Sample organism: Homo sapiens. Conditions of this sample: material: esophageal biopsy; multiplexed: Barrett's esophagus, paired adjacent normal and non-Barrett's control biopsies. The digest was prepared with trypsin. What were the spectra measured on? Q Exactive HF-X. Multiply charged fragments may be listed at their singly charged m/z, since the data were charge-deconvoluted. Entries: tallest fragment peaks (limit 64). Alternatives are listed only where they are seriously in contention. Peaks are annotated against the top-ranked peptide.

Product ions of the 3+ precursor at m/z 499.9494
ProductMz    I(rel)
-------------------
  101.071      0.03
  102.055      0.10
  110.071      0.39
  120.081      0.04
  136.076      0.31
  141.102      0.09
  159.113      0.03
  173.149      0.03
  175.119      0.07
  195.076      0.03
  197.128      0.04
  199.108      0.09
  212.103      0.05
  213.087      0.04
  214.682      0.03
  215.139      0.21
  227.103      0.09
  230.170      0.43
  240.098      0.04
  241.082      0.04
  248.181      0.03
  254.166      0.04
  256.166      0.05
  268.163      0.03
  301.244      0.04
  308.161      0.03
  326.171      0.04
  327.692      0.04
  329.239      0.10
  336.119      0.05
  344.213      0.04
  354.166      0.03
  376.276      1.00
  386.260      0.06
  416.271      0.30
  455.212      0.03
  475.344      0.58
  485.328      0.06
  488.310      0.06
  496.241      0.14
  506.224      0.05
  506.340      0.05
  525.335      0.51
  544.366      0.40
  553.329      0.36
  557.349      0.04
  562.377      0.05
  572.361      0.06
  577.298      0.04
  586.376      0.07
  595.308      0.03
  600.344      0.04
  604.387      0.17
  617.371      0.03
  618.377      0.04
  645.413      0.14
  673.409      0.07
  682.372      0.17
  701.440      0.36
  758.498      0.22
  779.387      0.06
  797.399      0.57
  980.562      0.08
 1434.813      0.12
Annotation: 376.276 -> y1, 475.344 -> y2, 604.387 -> y3, 701.440 -> y4, 329.239 -> b1, 416.271 -> b2, 553.329 -> b3, 682.372 -> b4, 797.399 -> b5, 586.376 -> y3-H2O, 268.163 -> b3-H2O^2, 779.387 -> b5-H2O, 301.244 -> a1, 525.335 -> a3, 199.108 -> internal PE-CO, 213.087 -> internal DP, 227.103 -> internal PE, 308.161 -> internal PEV-H2O, 326.171 -> internal PEV, 102.055 -> imm E, 110.071 -> imm H, 230.170 -> cleaved tag
Top hit: [+229.1629]-VSHEDPEVK[+229.1629]
Estimated probability: 99%
PTMs: a TMT 6/10/11-plex tag on the N-terminus and a TMT 6/10/11-plex tag on K9
Formula: C60[13C]8H110N14[15N]2O21
Theoretical neutral mass: 1496.8241 Da
Bond coverage: 8 of 8
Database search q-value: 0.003
Neutral mass: 1496.826 Da
Peptide ends: one end was not made by the enzyme
Order not fixed by the main ion series: none